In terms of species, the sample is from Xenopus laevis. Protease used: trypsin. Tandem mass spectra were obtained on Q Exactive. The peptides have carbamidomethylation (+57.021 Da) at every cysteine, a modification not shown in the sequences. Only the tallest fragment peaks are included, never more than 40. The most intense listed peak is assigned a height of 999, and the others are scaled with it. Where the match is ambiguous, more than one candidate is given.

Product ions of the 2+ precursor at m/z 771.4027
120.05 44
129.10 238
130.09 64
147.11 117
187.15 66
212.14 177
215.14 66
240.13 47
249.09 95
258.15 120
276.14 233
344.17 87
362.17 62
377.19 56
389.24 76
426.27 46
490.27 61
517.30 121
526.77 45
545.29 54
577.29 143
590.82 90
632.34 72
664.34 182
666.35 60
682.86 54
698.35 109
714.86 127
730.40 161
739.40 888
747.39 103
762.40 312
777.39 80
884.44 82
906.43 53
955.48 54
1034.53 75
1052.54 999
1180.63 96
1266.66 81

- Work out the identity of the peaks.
  147.11 [y1], 389.24 [y3], 517.30 [y5], 747.39 [y7], 884.44 [y8], 955.48 [y9], 1052.54 [y10], 526.77 [y10²⁺], 1180.63 [y11], 590.82 [y11²⁺], 664.34 [y12²⁺], 714.86 [y13²⁺], 215.14 [b2], 362.17 [b3], 490.27 [b4], 577.29 [b11²⁺], 1266.66 [b12], 698.35 [b13²⁺], 129.10 [y1-H2O], 130.09 [y1-NH3], 258.15 [y2-H2O], 1034.53 [y10-H2O], 632.34 [y12-CH4SO²⁺], 682.86 [y13-CH4SO²⁺], 344.17 [b3-H2O], 426.27 [b4-CH4SO], 187.15 [a2], 739.40 [parent-CH4SO²⁺], 762.40 [parent-H2O²⁺], 249.09 [internal TM(+15.99)], 276.14 [internal M(+15.99)K], 377.19 [internal TM(+15.99)K]

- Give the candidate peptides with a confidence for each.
  LTM(+15.99)KPAHTEGAIEK 99%

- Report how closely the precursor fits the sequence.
  The calculated m/z equals 771.4032; accordingly, the error equals -0.7 ppm.